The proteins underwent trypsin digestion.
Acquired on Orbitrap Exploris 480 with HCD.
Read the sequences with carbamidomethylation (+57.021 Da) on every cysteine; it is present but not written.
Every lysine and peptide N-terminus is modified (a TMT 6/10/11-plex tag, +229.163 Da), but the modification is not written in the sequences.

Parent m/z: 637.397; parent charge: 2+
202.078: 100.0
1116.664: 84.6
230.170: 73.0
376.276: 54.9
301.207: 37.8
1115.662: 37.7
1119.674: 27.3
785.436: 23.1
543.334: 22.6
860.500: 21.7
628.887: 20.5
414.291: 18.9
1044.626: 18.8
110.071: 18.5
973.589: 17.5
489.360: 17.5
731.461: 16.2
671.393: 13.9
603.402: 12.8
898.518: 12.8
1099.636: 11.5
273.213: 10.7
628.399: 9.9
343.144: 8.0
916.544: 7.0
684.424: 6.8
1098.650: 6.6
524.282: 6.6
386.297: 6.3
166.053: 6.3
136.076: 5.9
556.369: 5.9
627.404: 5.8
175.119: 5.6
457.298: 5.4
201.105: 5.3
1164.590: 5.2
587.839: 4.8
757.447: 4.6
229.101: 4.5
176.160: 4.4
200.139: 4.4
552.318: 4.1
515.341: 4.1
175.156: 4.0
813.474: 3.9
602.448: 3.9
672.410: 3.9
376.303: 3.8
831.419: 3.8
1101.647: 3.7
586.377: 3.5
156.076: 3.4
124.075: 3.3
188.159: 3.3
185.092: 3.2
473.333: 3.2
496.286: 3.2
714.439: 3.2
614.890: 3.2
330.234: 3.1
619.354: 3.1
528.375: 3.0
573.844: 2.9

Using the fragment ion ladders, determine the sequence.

A precursor at m/z 637.397 with charge 2+ means a neutral mass of 1272.779 Da.

Beginning at water plus a proton (19.018), read the y ions from the C-terminus:
y1 376.276: +357.258 = K(+229.16)
y2 489.360: +113.084 = L/I
y3 603.402: +114.042 = N
y4 731.461: +128.059 = Q
y5 860.500: +129.039 = E
y6 973.589: +113.089 = L/I
From the final y ion to the full peptide (MH+): 300.20 = A with the terminal +229.16

The b ions, taken from the N-terminus, build up from a proton (1.007):
b1 301.207: +300.200 = A with the terminal +229.16
b2 414.291: +113.084 = L/I
b3 543.334: +129.043 = E
b4 671.393: +128.059 = Q
b5 785.436: +114.043 = N
b6 898.518: +113.082 = L/I
MH+ less water exceeds the last b ion by 357.26, corresponding to K(+229.16)

The spectrum matches AIEQNLK, whose calculated mass is 1272.781 Da. The ladders do not distinguish L from I.

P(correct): 0.99
Peak annotations: y1 = 376.276, y2 = 489.360, y3 = 603.402, y4 = 731.461, y5 = 860.500, y6 = 973.589, b1 = 301.207, b2 = 414.291, b3 = 543.334, b4 = 671.393, b5 = 785.436, b6 = 898.518, y3-NH3 = 586.377, y4-NH3 = 714.439, a1 = 273.213, a2 = 386.297, a3 = 515.341, p-NH3++ = 628.887, intact tag = 230.170